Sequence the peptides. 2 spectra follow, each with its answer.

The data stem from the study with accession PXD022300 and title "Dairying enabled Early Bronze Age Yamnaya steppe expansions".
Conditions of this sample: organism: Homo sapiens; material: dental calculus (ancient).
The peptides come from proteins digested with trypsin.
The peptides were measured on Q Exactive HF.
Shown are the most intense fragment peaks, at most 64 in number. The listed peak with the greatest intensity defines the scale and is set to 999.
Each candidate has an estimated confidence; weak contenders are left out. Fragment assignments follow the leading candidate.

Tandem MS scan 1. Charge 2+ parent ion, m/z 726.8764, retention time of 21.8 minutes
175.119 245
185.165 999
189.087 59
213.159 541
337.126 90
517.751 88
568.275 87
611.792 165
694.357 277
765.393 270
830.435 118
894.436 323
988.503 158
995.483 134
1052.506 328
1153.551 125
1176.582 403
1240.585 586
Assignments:
y(1) +R: 175.119
y(6): 694.357
y(7) +A: 765.393
y(8) +E: 894.436
y(9) +T: 995.483
y(10) +G: 1052.506
y(11) +T: 1153.551
y(12) +S: 1240.585
b(2) +LV: 213.159
y(8)-64: 830.435
y(10)-64: 988.503
y(10)-18^2+: 517.751
y(11)-18^2+: 568.275
y(12)-64: 1176.582
y(12)-18^2+: 611.792
a(2): 185.165
int. ST: 189.087
Shortlist:
- LVSTGTEATM(+15.99)TAVR: 90%
Intensity explained: 98%
Bonds covered: 8 of 13
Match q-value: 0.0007
Neutral mass: 1451.738 Da

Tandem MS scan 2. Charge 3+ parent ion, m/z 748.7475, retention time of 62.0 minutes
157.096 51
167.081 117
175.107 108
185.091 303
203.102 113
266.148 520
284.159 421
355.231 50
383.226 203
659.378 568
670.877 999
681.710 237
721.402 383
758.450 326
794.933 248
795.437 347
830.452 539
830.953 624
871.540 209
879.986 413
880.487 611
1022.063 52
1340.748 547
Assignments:
y(6): 659.378
y(7) +V: 758.450
y(8) +L: 871.540
y(13): 1340.748
y(13)^2+: 670.877
y(14)^2+ +T: 721.402
y(15)^2+ +F: 794.933
y(16)^2+ +A: 830.452
y(17)^2+ +V: 879.986
b(2) +TT: 203.102
b(2)-18: 185.091
a(2): 175.107
int. VG: 157.096
int. PSV-18: 266.148
int. PSV: 284.159
int. PSVV: 383.226
y(15)^2+ 13C: 795.437
y(16)^2+ 13C: 830.953
y(17)^2+ 13C: 880.487
Shortlist:
- TTPSVVAFTPSGEVLVGEVAKR: 90%
Intensity explained: 94%
Bonds covered: 9 of 21
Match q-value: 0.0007
Neutral mass: 2243.221 Da